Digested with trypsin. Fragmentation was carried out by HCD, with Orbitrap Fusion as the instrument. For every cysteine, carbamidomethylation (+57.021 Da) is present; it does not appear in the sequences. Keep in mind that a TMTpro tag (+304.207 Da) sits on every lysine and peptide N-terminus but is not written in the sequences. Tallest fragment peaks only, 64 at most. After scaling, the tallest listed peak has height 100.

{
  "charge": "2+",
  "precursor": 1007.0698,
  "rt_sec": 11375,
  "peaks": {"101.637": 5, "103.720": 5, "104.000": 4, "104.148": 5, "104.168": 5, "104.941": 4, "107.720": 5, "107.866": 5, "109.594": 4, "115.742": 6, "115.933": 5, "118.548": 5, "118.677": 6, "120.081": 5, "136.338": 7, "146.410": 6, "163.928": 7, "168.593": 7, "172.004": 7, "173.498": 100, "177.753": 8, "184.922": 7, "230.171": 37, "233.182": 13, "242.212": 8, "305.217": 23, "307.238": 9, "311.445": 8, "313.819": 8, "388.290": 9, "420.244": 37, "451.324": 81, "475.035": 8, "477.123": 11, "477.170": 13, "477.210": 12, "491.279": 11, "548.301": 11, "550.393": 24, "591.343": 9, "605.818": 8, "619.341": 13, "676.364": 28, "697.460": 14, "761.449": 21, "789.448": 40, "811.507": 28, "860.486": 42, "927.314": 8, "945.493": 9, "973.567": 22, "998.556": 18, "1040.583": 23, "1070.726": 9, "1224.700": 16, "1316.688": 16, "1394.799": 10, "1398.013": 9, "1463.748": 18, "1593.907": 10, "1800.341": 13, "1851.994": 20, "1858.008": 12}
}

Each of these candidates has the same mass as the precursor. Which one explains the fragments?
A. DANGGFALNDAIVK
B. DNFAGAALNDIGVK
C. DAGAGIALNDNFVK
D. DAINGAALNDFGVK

It is C, DAGAGIALNDNFVK. Matches among the b and y ions: 6 for A, 5 for B, 18 for C and 6 for D.

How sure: near certain, 99%
Fragment ions:
120.081: F immonium
305.217: tag ion
420.244: b1
451.324: y1
491.279: b2
548.301: b3
550.393: y2
591.343: a4
619.341: b4
676.364: b5
697.460: y3
761.449: a6
789.448: b6
811.507: y4
860.486: b7
973.567: b8
998.556: precursor-NH3^2
1040.583: y6
1224.700: y8
1316.688: b11
1394.799: y10
1463.748: b12
1593.907: y13